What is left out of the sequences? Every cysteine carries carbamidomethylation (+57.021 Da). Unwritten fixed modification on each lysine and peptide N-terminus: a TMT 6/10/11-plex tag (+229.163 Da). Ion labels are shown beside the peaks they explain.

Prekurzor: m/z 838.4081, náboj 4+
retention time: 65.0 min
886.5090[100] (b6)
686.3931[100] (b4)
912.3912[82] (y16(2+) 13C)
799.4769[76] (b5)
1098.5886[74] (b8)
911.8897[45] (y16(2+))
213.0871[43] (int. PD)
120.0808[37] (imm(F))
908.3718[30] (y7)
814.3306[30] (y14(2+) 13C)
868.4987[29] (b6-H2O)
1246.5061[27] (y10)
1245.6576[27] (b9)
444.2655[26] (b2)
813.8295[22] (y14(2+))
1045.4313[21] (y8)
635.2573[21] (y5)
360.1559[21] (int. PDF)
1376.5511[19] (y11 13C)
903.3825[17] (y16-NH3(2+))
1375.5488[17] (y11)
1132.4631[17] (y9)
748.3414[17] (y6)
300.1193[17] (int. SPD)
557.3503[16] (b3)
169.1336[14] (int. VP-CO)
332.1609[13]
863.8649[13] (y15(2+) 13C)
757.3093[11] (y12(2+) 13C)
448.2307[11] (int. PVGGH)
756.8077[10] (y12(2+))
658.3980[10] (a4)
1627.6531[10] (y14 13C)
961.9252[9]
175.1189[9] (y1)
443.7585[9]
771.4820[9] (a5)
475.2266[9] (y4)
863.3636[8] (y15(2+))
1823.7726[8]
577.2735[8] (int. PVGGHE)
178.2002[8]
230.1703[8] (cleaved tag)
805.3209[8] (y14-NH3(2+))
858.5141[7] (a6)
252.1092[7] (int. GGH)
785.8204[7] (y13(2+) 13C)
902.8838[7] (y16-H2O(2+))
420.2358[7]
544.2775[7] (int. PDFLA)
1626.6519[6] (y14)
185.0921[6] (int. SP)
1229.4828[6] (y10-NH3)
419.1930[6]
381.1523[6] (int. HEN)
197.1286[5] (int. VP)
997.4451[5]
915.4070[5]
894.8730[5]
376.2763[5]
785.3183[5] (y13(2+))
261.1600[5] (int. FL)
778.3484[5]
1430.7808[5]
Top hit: VDLEISPDFLAVPVGGHENSHCICGNER
ID confidence: 99%
Next best: none in contention
Modified residues: only the fixed ones; Calculated mass: 3349.6023 Da; Bond coverage: 21 of 27; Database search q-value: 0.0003; From protein: Pregnancy zone protein (Pzp, Q61838); Taxon: Mus musculus; Measured neutral mass: 3349.603 Da; Order not shown by the fragments: V1-D2, P7-D8, L10-V12, G25-E27

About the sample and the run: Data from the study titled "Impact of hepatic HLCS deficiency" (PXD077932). In terms of species, the sample is from Mus musculus. Recorded for this sample: run type: fraction series; material: liver; genotype: Hlcs floxed; time: 24 h fasted; tmt mix: eGFP-injected control and iCre-injected Hlcs liver knockout; fraction: 3. Proteolytic enzyme: trypsin. The peptide ions were fragmented by HCD; the mass spectrometer was Orbitrap Fusion Lumos.